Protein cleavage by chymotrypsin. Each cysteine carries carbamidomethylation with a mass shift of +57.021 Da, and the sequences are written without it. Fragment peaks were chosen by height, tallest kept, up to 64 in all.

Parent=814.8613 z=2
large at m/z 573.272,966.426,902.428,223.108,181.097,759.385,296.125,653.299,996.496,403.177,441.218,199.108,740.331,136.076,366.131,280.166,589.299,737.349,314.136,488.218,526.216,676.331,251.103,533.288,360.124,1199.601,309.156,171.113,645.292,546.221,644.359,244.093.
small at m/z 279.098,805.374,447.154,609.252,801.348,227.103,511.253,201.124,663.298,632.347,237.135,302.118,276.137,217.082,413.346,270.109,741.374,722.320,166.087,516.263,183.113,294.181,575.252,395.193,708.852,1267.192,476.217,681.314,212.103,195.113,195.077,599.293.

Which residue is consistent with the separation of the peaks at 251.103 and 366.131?
Gap 115.028: aspartate (D), residue mass 115.027.

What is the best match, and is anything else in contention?
SYDPTVPESPDM[Oxidation]KF
Confidence: near certain, 99%

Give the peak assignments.
166.087  y1
294.181  y2
441.218  y3
653.299  y5
740.331  y6
966.426  y8
251.103  b2
366.131  b3
663.298  b6
589.299  y5-CH4SO
676.331  y6-CH4SO
722.320  y6-H2O
805.374  y7-CH4SO
902.428  y8-CH4SO
1199.601  y11-CH4SO
546.221  b5-H2O
645.292  b6-H2O
223.108  a2
296.125  int. DPT-H2O
314.136  int. DPT
360.124  int. PDM[Oxidation]
447.154  int. SPDM[Oxidation]
488.218  int. PDM[Oxidation]K
526.216  int. PESPD
136.076  Y immonium